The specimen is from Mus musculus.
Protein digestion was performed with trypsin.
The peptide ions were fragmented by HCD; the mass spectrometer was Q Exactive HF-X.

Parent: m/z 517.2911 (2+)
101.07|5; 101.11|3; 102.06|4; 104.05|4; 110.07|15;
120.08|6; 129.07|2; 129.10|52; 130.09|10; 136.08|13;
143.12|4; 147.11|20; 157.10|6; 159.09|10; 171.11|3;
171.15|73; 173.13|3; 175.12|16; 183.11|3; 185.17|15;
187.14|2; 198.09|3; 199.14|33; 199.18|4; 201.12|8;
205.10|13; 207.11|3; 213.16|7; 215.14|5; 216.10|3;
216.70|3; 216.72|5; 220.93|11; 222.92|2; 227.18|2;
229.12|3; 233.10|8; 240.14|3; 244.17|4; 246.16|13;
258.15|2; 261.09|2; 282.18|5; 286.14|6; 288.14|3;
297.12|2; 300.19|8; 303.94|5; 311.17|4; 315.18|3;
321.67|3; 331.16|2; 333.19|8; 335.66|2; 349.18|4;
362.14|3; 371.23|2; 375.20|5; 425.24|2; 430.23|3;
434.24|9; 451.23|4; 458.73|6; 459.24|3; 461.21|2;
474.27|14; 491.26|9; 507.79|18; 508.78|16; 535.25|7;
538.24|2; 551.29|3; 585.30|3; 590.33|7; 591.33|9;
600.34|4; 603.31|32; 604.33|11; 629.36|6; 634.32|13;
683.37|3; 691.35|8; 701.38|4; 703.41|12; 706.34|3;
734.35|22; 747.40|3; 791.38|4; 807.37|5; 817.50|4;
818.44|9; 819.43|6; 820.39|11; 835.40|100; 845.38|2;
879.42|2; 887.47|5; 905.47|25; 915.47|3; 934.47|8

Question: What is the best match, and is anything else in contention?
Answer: KSDVGITWK
Match confidence: 0.90

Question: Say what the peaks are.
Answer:
- y1, 147.11
- y2, 333.19
- y3, 434.24
- y6, 703.41
- y7, 818.44
- y8, 905.47
- b3, 331.16
- b4, 430.23
- b6, 600.34
- b7, 701.38
- b8, 887.47
- y1-H2O, 129.10
- y1-NH3, 130.09
- y2-H2O, 315.18
- b7-H2O, 683.37
- a1, 101.11
- prec-NH3 2+, 508.78
- Imm-W, 159.09
Likely also present: VVTMEVEAR (2+, m/z 517.27): y1 175.12, b2 199.14, y2 246.16, b3 300.19, y3 375.20, y4 474.27, y5 603.31, y6 734.35, y7 835.40, y8 934.47